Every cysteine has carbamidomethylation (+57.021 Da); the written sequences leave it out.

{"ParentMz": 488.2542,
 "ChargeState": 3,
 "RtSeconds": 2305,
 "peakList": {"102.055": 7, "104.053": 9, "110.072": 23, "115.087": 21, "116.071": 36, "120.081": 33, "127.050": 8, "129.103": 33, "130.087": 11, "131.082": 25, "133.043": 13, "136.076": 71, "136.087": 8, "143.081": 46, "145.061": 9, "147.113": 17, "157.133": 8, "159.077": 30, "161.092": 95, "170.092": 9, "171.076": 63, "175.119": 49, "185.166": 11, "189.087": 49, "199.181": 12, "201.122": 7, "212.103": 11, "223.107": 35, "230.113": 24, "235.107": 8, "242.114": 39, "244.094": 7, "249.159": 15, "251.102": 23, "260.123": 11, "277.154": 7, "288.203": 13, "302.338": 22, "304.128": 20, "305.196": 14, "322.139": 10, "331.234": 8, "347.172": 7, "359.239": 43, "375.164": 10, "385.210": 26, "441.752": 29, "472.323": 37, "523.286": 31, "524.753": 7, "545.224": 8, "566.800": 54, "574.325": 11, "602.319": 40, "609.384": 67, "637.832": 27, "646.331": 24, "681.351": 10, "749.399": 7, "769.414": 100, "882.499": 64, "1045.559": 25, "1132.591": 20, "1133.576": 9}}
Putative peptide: TSAASYLCHLAIR - 99%
Modified residues: only the fixed ones; Chemical formula: C63H103N19O19S; Monoisotopic mass: 1461.7398 Da; Mass error: +0.6 ppm; Backbone bonds with an ion: 12 of 12; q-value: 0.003; Cleavage: one end was not made by the enzyme; Order not fixed by the main ion series: none
Fragment assignments:
110.072	imm(H)
115.087	internal AA-CO
131.082	internal SA-CO
133.043	imm(C(cam))
136.076	imm(Y)
143.081	internal AA
159.077	internal SA
161.092	a2
171.076	b2-H2O
175.119	y1
189.087	b2
212.103	internal SAA-H2O
223.107	internal SY-CO
230.113	internal SAA
242.114	b3-H2O
249.159	internal YL-CO
251.102	internal SY
260.123	b3
277.154	internal YL
288.203	y2
304.128	internal ASY-H2O
305.196	y5²⁺
322.139	internal ASY
359.239	y3
385.210	y6²⁺
441.752	y7²⁺
472.323	y4
523.286	y8²⁺
566.800	y9²⁺
602.319	y10²⁺
609.384	y5
637.832	y11²⁺
681.351	y12²⁺
769.414	y6
882.499	y7
1045.559	y8
1132.591	y9

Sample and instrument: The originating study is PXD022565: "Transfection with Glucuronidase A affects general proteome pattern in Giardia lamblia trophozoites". The sample originates from Giardia duodenalis assemblage B. Experimental condition: strain: WBC6; material: trophozoites; genotype: wild type (untransfected); medium: modified TYI-S-33. Protease for the digest: trypsin. Which instrument and fragmentation? Q Exactive HF and HCD.